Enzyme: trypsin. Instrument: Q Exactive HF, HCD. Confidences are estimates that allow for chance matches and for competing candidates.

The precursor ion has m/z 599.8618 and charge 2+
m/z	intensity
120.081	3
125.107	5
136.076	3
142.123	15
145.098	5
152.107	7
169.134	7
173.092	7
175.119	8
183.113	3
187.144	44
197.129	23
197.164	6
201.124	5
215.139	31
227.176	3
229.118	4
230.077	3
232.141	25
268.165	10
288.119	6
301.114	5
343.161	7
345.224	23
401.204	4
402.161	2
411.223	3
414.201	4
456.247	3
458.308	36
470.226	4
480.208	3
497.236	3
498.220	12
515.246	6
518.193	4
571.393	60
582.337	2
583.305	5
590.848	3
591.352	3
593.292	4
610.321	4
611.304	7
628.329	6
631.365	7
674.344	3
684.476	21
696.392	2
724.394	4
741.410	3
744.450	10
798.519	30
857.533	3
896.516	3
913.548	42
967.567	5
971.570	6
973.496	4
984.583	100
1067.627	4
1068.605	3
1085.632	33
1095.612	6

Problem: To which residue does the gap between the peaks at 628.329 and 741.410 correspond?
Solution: Delta = 113.081; match: leucine or isoleucine (L/I) (residue mass 113.084).

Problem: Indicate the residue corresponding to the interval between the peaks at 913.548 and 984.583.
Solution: Gap of 71.035 observed, consistent with residue mass 71.037 for alanine (A).

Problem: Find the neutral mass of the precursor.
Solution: It is 1197.709 Da, since (m/z − 1.00728) × 2 gives that value.

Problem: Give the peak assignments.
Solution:
175.119  y1+
232.141  y2+
345.224  y3+
458.308  y4+
571.393  y5+
684.476  y6+
798.519  y7+
913.548  y8+
984.583  y9+
1085.632  y10+
215.139  b2+
401.204  b4+
515.246  b5+
628.329  b6+
741.410  b7+
896.516  y8-NH3+
1067.627  y10-H2O+
1068.605  y10-NH3+
197.129  b2-H2O+
268.165  b3-H2O+
497.236  b5-H2O+
498.220  b5-NH3+
610.321  b6-H2O+
611.304  b6-NH3+
724.394  b7-NH3+
187.144  a2+
591.352  prec-NH3++
145.098  int. TA-CO
173.092  int. TA
227.176  int. LL
230.077  int. DN
288.119  int. TAD
301.114  int. ADN
343.161  int. DNL
402.161  int. TADN
414.201  int. ADNL
456.247  int. DNLL

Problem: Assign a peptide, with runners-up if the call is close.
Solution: LTADNLLLLGR
Match confidence: 99%

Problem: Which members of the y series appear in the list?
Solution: y1, y2, y3, y4, y5, y6, y7, y8, y9 and y10.

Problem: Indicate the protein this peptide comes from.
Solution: Uncharacterized protein (si:ch211-1a19.3, A0A8D3B3J5), residues 84 to 94; number of other genes with the same peptide: 2.

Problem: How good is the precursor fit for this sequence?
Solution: +0.8 ppm, based on a calculated m/z of 599.8613.